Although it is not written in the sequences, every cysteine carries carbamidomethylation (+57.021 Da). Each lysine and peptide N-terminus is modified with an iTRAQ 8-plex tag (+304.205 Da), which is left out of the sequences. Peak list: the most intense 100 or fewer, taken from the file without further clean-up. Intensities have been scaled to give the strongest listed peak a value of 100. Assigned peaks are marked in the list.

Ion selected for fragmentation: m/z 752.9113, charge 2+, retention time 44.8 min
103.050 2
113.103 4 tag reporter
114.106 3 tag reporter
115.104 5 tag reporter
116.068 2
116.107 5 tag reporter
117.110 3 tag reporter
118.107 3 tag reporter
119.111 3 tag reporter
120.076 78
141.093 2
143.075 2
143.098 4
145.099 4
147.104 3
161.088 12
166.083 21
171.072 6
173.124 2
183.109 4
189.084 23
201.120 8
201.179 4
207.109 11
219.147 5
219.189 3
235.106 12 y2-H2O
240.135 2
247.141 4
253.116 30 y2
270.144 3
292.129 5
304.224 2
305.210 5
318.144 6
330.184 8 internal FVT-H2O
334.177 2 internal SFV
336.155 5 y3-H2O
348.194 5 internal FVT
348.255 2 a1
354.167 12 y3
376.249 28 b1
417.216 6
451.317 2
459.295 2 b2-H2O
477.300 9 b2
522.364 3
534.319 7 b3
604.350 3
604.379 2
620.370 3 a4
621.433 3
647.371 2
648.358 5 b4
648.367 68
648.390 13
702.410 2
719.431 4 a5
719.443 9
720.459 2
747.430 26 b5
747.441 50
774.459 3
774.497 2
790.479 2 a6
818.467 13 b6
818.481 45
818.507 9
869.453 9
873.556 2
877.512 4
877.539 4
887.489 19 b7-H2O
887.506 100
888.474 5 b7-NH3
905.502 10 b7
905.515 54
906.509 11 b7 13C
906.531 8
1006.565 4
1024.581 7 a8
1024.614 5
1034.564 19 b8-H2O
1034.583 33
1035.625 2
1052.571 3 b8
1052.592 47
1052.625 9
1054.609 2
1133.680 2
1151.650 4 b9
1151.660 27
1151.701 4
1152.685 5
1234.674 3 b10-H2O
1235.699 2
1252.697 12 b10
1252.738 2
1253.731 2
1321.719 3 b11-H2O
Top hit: ATGNVASFVTSF, firm, 99%
Elemental formula: C61[13C]7H105N16[15N]O21
Theoretical neutral mass: 1503.7876 Da
Precursor error: +13.6 ppm
Explained intensity: 28%
Cleavages seen: 10 of 11
Neutral mass: 1503.808 Da
Termini: one end was not made by the enzyme
Residues the ladder does not order: S11-F12

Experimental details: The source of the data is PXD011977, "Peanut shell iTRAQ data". Sampled organism(s): Arachis hypogaea. The protein sample was treated with trypsin for digestion. The peptides were measured on TripleTOF 5600.